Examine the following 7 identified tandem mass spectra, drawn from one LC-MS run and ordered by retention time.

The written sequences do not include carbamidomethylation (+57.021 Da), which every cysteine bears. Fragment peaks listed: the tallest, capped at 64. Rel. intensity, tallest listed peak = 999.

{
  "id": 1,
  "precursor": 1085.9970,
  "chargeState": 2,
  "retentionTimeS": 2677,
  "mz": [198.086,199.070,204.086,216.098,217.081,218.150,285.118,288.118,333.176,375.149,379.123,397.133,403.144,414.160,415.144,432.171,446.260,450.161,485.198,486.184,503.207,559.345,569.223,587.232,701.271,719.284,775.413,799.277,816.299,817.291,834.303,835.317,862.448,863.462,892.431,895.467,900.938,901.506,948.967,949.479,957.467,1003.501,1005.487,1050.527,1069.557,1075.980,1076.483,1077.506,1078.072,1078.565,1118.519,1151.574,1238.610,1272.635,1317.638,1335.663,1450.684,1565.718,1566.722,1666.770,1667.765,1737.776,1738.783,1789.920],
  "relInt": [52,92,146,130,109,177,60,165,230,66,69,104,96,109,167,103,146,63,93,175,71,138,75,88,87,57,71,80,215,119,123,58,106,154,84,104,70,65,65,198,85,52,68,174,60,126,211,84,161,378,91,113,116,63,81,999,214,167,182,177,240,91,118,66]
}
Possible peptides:
#1 QSSEATDDPSTTSSSELLDAK isolated at M+2: 0.99
Calculated monoisotopic mass: 2167.9604 Da
Labelled peaks:
b2-H2O	198.086
b2-NH3	199.070
b2	216.098
internal SE	217.081
y2	218.150
b3-H2O	285.118
internal SEA	288.118
y3	333.176
internal SSEA	375.149
internal ATDD	403.144
b4-H2O	414.160
b4-NH3	415.144
b4	432.171
y4	446.260
b5-H2O	485.198
b5-NH3	486.184
b5	503.207
y5	559.345
b6-NH3	587.232
b7-H2O	701.271
b7	719.284
y7	775.413
b8-H2O	816.299
b8-NH3	817.291
b8	834.303
y8	862.448
y9	949.479
y10	1050.527
precursor-H2O++	1075.980
precursor-NH3++	1076.483
y11	1151.574
y12	1238.610
y13-H2O	1317.638
y13	1335.663
y14	1450.684
y15	1565.718
y15 iso1	1566.722
y16	1666.770
y16 iso1	1667.765
y17	1737.776
y17 iso1	1738.783

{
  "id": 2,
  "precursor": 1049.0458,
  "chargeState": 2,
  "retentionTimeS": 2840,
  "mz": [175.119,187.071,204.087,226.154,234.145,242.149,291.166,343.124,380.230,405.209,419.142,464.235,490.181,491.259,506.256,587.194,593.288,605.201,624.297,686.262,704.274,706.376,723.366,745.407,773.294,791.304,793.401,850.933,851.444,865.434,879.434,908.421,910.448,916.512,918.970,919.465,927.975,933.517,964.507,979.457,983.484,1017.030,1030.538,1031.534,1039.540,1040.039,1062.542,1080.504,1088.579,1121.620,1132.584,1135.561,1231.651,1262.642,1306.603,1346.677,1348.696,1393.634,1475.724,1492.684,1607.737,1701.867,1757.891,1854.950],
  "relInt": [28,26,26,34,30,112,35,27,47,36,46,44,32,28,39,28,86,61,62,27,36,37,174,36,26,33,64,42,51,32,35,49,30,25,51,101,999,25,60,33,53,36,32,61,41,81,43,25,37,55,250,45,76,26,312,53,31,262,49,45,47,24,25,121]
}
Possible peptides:
#1 LQPGPKEDVPLESLSTNGSK isolated at M+1: 0.99
Calculated monoisotopic mass: 2095.0797 Da
Labelled peaks:
internal PK	226.154
y2	234.145
b2	242.149
y3	291.166
internal PGPK	380.230
y4	405.209
y5	506.256
y6	593.288
internal PGPKED	624.297
y7	706.376
y8	793.401
y16++	850.933
b8	865.434
y18-H2O++	918.970
y18-NH3++	919.465
y18++	927.975
b9	964.507
y19-NH3++	983.484
precursor-H2O++	1039.540
precursor-NH3++	1040.039
y11	1132.584
y12	1231.651
y13	1346.677
y14	1475.724
y17	1757.891
y18	1854.950

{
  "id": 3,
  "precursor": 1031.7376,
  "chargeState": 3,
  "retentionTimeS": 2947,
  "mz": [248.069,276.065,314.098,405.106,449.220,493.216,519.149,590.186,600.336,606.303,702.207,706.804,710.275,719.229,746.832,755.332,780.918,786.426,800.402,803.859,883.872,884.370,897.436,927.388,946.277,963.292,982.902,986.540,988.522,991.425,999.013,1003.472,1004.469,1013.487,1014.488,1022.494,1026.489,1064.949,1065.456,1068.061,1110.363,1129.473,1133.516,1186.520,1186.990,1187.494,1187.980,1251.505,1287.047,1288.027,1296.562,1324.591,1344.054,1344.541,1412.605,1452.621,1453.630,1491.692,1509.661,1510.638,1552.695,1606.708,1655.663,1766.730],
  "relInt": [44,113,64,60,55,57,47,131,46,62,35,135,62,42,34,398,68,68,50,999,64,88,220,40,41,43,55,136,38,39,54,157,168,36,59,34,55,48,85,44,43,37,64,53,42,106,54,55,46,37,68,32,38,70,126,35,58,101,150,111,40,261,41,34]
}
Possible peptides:
#1 DCENAEDEFQSCPPPECEPGHLTCGR isolated at M+2: 0.99
Calculated monoisotopic mass: 3090.1848 Da; Species: Nasonia vitripennis
Labelled peaks:
a2	248.069
b2	276.065
b3	405.106
y8++	449.220
y4	493.216
b4	519.149
b5	590.186
y5	606.303
b6-NH3	702.207
y12++	706.804
b6	719.229
y13++	755.332
y14++	803.859
y15++	883.872
y15++ iso1	884.370
y8	897.436
y16++	927.388
b8-NH3	946.277
b8	963.292
y17-NH3++	982.902
y17++	991.425
y9	1026.489
y18++	1064.949
y18++ iso1	1065.456
b9	1110.363
y19++	1129.473
y10	1186.520
y20++	1186.990
y20++ iso1	1187.494
y21++	1251.505
y23++	1344.054
y12	1412.605
y13	1509.661
y14	1606.708
y15	1766.730

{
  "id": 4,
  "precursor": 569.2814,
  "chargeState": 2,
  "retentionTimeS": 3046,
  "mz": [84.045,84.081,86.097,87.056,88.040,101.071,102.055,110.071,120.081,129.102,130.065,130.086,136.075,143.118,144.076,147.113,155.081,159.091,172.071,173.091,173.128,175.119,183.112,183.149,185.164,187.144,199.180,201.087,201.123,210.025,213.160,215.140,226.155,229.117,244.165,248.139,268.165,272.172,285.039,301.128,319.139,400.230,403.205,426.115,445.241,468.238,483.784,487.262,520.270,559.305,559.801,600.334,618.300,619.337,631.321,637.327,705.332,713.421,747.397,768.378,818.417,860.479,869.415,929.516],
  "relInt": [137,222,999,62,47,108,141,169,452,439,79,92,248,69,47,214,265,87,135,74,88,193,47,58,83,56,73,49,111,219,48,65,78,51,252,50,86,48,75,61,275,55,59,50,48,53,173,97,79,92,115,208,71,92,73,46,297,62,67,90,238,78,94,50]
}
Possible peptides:
#1 NGFLSMSPQR isolated at M+1: 0.99
Calculated monoisotopic mass: 1135.5444 Da; Species: Nasonia vitripennis
Labelled peaks:
Imm-Q-NH3	84.045
Imm-L/I	86.097
a1	87.056
Imm-Q	101.071
Imm-F	120.081
a2	144.076
b2	172.071
y1	175.119
b3-H2O	301.128
b3	319.139
y3	400.230
y4	487.262
y5	618.300
y6	705.332
y7	818.417

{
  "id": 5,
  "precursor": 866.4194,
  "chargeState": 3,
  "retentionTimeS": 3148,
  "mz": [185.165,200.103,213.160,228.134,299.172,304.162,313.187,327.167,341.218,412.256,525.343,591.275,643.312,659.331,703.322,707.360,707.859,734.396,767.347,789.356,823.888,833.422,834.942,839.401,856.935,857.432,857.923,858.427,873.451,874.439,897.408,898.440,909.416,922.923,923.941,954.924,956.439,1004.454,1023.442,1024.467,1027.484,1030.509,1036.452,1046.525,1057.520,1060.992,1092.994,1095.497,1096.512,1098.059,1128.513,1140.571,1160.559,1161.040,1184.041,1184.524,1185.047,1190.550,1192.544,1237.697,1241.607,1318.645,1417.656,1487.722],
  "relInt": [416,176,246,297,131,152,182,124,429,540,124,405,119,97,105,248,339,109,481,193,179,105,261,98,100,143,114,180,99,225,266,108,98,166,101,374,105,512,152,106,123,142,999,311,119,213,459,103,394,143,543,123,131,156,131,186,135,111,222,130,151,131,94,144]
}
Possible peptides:
#1 IVQAIYDM[+15.9949]LGASSSNRPADSAEER isolated at M+1: 0.99
Calculated monoisotopic mass: 2595.2235 Da; Species: Nasonia vitripennis
Labelled peaks:
a2	185.165
internal QA	200.103
b2	213.160
internal VQ	228.134
internal VQA	299.172
y2	304.162
internal QAI	313.187
b3	341.218
b4	412.256
b5	525.343
y5	591.275
y13++	703.322
y15++	767.347
y16++	823.888
y17++	897.408
y18-CH4SO++	922.923
y18++	954.924
y19-CH4SO++	1004.454
y19++	1036.452
b9-NH3	1046.525
y20-CH4SO++	1060.992
y20++	1092.994
y21-CH4SO++	1096.512
y21++	1128.513
y22-NH3++	1184.041
y22++	1192.544

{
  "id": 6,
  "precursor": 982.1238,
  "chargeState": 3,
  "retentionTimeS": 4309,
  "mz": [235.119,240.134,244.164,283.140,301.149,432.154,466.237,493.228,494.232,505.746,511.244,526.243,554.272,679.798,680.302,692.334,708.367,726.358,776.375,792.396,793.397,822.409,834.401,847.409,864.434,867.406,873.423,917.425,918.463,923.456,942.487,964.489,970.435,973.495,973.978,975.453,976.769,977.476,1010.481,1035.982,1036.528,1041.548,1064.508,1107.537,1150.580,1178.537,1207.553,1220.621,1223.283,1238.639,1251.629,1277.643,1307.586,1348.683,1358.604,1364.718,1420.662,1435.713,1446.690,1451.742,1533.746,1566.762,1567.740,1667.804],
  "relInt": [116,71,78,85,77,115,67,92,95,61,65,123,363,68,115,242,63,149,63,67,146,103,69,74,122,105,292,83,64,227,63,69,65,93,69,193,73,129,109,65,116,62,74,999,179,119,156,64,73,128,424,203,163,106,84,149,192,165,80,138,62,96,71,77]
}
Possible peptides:
#1 EVDGKSEQECLTMSAGLPHFTVGYMR isolated at M+2: 0.99
Calculated monoisotopic mass: 2941.3408 Da
Labelled peaks:
internal PH	235.119
internal DGK	301.149
y8++	505.746
b5-H2O	511.244
y4	526.243
y9++	554.272
b12-H2O++	679.798
b12-H2O++ iso1	680.302
y6	726.358
y15++	834.401
y7	873.423
precursor-H2O+++	975.453
y8	1010.481
y9	1107.537
y21++	1207.553
y10	1220.621
y11	1277.643
y12	1348.683
y13	1435.713
y14	1566.762
y15	1667.804

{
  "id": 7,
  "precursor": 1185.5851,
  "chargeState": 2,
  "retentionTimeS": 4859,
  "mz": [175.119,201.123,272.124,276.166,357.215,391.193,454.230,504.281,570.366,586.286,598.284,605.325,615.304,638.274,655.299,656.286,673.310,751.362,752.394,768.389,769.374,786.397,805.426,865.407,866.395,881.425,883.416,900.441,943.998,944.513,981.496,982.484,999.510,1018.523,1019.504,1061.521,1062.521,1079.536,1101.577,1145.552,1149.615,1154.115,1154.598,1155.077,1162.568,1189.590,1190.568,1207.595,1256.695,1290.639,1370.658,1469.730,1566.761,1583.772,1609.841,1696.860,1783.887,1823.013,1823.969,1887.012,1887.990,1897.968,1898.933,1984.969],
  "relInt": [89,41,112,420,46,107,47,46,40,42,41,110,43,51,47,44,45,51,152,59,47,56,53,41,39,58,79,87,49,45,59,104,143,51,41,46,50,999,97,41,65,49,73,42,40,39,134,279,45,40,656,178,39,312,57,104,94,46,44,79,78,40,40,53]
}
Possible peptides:
#1 VDGLSNSLNVYQPTEFTIDTR isolated at M+1: 0.99
Calculated monoisotopic mass: 2368.1547 Da
Labelled peaks:
y1	175.119
internal LS	201.123
b3	272.124
y2	276.166
y3	391.193
b5-H2O	454.230
y4	504.281
b6	586.286
y5	605.325
b7-H2O	655.299
b7-NH3	656.286
b7	673.310
y6	752.394
b8-H2O	768.389
b8-NH3	769.374
b8	786.397
b9-NH3	883.416
b9	900.441
b10-H2O	981.496
y8	982.484
b10	999.510
y9-H2O	1061.521
y9-H2O iso1	1062.521
y9	1079.536
b11-NH3	1145.552
b11	1162.568
y10-H2O	1189.590
y10-NH3	1190.568
y10	1207.595
b12	1290.639
y11	1370.658
y12	1469.730
y13	1583.772
y14	1696.860
y15	1783.887
y17	1984.969

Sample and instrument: Organism of origin: Nasonia vitripennis. The protease used was trypsin. The experiment used Q Exactive HF as its mass spectrometer.